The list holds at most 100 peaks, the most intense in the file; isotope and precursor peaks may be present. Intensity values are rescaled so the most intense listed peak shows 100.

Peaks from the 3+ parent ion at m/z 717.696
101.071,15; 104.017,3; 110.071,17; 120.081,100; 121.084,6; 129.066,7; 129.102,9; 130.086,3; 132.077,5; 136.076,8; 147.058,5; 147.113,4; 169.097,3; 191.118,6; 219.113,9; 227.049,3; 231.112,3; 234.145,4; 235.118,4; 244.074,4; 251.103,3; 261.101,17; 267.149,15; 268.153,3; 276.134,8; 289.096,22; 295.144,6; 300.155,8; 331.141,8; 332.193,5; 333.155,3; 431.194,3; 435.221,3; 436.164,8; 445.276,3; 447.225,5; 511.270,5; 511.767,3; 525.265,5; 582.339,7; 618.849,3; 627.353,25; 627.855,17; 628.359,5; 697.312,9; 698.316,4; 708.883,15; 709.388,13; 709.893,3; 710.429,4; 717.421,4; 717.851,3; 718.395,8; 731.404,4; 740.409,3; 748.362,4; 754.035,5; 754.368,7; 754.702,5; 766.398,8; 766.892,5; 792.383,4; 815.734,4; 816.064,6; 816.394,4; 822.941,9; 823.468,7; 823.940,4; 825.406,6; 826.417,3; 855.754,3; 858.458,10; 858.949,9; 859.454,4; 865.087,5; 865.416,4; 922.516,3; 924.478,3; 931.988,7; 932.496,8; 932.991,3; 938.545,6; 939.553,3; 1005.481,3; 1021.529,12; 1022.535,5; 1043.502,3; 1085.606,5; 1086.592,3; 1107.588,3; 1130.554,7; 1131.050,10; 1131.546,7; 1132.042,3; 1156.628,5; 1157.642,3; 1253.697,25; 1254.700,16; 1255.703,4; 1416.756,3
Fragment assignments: [(147.113, "y1 +K"), (332.193, "y3 +GQ"), (445.276, "y4 +L"), (582.339, "y5 +H"), (710.429, "y6 +K"), (938.545, "y8 +DI"), (1085.606, "y9 +F"), (1253.697, "y11 +PA"), (627.353, "y11++"), (1416.756, "y12 +Y"), (708.883, "y12++"), (766.398, "y13++ +D"), (822.941, "y14++ +L"), (858.458, "y15++ +A"), (931.988, "y16++ +F"), (289.096, "b2 +NC[+71.0371]"), (436.164, "b3 +F"), (129.102, "y1-H2O"), (130.086, "y1-NH3"), (261.101, "a2"), (169.097, "internal-PA"), (191.118, "internal-FA-CO"), (219.113, "internal-FA"), (300.155, "internal-ALD"), (431.194, "internal-PAFD"), (447.225, "internal-FALD"), (101.071, "immonium Q"), (110.071, "immonium H"), (120.081, "immonium F"), (136.076, "immonium Y"), (121.084, "immonium F iso1"), (627.855, "y11++ iso1"), (628.359, "y11++ iso2"), (709.388, "y12++ iso1"), (709.893, "y12++ iso2"), (932.496, "y16++ iso1"), (932.991, "y16++ iso2"), (939.553, "y8 iso1"), (1254.700, "y11 iso1"), (1255.703, "y11 iso2")]
First choice: NC[+71.0371]FALDYPAFDIKHLGQK (prob. 70%)

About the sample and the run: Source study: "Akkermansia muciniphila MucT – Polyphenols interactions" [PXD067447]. The sample analysed here came from Akkermansia muciniphila ATCC BAA-835. Sample details: strain: MucT (ATCC BAA-835); material: cells; medium: basal medium; treatment: vehicle control; time: 21 h. The digestion used trypsin. Instrument: Orbitrap Exploris 480 (fragmentation by HCD).